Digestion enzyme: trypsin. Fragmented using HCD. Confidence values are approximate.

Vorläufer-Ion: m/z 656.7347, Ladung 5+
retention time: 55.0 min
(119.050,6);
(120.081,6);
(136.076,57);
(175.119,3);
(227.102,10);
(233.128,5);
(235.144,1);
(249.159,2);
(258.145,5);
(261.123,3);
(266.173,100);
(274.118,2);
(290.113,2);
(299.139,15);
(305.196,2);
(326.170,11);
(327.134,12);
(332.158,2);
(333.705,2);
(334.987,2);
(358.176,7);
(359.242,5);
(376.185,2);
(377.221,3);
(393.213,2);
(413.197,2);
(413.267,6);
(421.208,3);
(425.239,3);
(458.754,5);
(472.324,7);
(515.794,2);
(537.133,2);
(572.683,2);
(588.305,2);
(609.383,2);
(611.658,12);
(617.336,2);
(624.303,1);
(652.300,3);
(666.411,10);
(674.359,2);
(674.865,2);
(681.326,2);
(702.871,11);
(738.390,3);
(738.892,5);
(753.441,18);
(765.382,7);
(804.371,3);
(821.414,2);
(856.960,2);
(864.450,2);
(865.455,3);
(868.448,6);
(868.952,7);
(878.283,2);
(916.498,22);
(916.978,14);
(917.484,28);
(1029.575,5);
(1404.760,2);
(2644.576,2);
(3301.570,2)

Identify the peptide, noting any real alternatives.
#1 YYIPEVVYSGLYPPYAGGGGFLYSGHLALR - confident, 99%

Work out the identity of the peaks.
{"y1": 175.12, "y3": 359.24, "y4": 472.32, "y5": 609.38, "y5(2+)": 305.20, "y6": 666.41, "y6(2+)": 333.71, "y7": 753.44, "y7(2+)": 377.22, "y8": 916.50, "y8(2+)": 458.75, "y9": 1029.58, "y11(2+)": 617.34, "y13(2+)": 674.36, "y14(2+)": 702.87, "y15(2+)": 738.39, "y17(2+)": 868.45, "y18(2+)": 916.98, "y18(3+)": 611.66, "b2": 327.13, "b6": 765.38, "b7": 864.45, "a2": 299.14, "PE internal": 227.10, "YP-28 internal": 233.13, "SGL internal": 258.15, "YP internal": 261.12, "PEV internal": 326.17, "PYA internal": 332.16, "YPP internal": 358.18, "YSGL internal": 421.21, "PEVV internal": 425.24, "PEVVY internal": 588.31, "imm(F)": 120.08, "imm(Y)": 136.08, "y13(2+) isotope": 674.87, "y15(2+) isotope": 738.89, "y17(2+) isotope": 868.95, "y18(2+) isotope": 917.48}

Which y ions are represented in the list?
y1, y3, y4, y5, y6, y7, y8, y9, y11, y13, y14, y15, y17 and y18.

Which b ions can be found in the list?
b2, b6 and b7.

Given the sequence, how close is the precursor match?
Error -2.1 ppm vs. calculated m/z 656.7361.